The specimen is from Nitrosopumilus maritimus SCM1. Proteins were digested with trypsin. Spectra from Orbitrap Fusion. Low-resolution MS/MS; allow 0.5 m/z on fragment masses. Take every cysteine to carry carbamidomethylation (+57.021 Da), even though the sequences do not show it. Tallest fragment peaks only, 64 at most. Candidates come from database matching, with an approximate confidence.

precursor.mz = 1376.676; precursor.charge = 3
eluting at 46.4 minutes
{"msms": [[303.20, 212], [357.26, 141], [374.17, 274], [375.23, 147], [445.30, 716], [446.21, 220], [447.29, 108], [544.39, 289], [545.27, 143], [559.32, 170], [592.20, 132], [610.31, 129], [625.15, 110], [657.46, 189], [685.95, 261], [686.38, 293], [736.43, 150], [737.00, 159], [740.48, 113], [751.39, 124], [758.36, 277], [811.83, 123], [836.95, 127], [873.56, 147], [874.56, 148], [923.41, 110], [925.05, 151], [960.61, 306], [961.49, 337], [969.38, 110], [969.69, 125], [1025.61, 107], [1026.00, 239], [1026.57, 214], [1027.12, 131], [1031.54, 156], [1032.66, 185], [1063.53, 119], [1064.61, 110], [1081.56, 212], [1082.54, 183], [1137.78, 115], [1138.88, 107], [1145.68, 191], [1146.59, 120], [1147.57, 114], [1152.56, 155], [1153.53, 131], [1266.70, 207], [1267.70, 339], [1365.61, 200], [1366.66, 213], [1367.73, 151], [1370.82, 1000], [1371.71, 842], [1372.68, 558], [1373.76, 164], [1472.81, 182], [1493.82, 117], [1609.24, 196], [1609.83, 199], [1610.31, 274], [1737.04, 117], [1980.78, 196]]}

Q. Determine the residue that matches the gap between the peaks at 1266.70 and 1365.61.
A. Gap of 98.91 observed, consistent with residue mass 99.07 for valine (V).

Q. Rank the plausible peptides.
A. DLCVAHNGTIANVQELSNLVGGCSFTPQNASDTLVAAQR (99%)

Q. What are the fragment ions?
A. 303.20 (y2); 374.17 (y3); 445.30 (y4); 544.39 (y5); 657.46 (y6); 758.36 (y7); 873.56 (y8); 960.61 (y9); 1031.54 (y10); 1145.68 (y11); 685.95 (y13++); 736.43 (y14++); 559.32 (b5); 1081.56 (b10); 1152.56 (b11); 1266.70 (b12); 1365.61 (b13); 1493.82 (b14); 1026.00 (b19++); 357.26 (y3-NH3); 740.48 (y7-H2O); 1063.53 (b10-H2O); 446.21 (y4 13C); 1082.54 (b10 13C); 1146.59 (y11 13C); 1366.66 (b13 13C)